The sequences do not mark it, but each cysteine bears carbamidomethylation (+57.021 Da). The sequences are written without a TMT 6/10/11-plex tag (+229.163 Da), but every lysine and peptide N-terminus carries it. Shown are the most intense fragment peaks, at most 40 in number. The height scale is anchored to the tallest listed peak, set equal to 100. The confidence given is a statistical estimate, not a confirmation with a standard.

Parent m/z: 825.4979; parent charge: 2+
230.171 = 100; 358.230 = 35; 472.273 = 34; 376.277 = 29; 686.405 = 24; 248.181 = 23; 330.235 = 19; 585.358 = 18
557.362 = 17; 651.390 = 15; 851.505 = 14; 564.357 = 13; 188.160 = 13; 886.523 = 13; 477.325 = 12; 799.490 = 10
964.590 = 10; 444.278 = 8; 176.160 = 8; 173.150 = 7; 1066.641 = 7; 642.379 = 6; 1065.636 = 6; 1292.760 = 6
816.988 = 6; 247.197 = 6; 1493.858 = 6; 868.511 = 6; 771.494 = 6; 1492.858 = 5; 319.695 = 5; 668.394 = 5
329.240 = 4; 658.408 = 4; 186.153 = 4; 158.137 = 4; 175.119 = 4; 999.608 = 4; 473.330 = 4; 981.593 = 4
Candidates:
1) QNLTLSLSSTK 99%
Modified residues: only the fixed ones | Precursor mass error: +2.9 ppm | Share of listed intensity explained: 81% | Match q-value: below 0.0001 | Taxon: Mus musculus
Labelled peaks:
whole tag 230.171
b1 358.230
b2 472.273
y1 376.277
b4 686.405
a1 330.235
b3 585.358
a3 557.362
y4 651.390
y6 851.505
y3 564.357
b6 886.523
y2 477.325
b5 799.490
y7 964.590
a2 444.278
y8+i 1066.641
y8 1065.636
y10 1292.760
precursor-NH3^2 816.988
b6-H2O 868.511
a5 771.494
b4-H2O 668.394
a4 658.408
b7 999.608
b7-H2O 981.593

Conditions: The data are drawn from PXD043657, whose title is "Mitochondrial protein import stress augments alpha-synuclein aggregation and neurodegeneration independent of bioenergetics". The specimen is from Mus musculus. Sample details: material: spinal cord, Triton X-100 insoluble fraction; extract: 0.5% Triton X-100 insoluble fraction. Proteolysis: trypsin. Measured on Orbitrap Fusion Lumos.